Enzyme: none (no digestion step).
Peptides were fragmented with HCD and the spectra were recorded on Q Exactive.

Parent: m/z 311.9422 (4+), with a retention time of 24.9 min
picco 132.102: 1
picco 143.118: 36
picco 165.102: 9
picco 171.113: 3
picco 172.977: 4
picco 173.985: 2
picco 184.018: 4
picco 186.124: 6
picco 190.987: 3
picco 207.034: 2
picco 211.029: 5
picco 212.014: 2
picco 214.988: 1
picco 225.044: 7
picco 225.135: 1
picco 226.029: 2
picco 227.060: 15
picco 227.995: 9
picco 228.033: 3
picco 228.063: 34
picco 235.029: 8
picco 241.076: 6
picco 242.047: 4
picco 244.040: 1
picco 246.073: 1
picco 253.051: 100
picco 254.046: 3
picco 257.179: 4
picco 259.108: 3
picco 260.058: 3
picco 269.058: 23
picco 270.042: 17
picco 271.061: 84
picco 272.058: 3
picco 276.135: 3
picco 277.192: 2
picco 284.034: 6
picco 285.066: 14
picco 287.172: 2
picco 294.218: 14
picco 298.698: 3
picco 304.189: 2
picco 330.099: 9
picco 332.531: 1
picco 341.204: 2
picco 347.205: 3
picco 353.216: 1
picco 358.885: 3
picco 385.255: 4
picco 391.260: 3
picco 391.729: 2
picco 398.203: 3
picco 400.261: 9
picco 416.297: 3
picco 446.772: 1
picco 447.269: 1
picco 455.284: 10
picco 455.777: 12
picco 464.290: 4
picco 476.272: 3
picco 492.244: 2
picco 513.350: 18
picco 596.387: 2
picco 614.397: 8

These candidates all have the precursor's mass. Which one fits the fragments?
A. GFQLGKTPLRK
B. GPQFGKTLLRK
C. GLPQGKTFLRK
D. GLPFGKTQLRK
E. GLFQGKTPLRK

E, namely GLFQGKTPLRK.

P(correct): 99%
Identified fragments:
- a2, 143.118
- b2, 171.113
- y4(2+), 257.179
- int GKT, 287.172
- y5-H2O(2+), 298.698
- y9(3+), 358.885
- y7-H2O(2+), 391.260
- y7(2+), 400.261
- y3, 416.297
- y8-H2O(2+), 455.284
- y8-NH3(2+), 455.777
- y8(2+), 464.290
- y4, 513.350
- y5-H2O, 596.387
- y5, 614.397